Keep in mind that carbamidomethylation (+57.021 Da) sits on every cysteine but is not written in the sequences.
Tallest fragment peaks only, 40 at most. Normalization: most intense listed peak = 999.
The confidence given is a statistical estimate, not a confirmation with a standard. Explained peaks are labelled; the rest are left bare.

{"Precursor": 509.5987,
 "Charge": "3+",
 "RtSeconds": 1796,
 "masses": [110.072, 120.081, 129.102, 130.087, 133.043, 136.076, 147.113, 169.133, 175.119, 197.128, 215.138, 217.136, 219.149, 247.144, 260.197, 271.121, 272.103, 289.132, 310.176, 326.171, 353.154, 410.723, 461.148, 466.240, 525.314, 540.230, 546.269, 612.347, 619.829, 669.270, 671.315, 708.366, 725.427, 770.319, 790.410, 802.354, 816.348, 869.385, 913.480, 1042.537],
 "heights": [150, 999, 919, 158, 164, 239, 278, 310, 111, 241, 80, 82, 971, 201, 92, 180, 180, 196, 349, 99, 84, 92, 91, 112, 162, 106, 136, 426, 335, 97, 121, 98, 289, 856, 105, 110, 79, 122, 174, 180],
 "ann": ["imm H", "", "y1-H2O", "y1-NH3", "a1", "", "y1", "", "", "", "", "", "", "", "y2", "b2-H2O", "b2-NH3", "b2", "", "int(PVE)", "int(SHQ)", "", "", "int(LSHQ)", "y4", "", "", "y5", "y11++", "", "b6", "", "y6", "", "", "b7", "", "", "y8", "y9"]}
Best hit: CKPVEGMLSHQLK, 0.99
PTMs: only the fixed ones; Error: -0.2 ppm; Bonds covered: 9 of 12; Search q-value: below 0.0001; Observed mass: 1525.774 Da

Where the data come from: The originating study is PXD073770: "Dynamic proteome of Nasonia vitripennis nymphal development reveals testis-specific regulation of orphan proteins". The sample was obtained from Nasonia vitripennis. The protein sample was treated with trypsin for digestion. Note that the instrument was Q Exactive HF.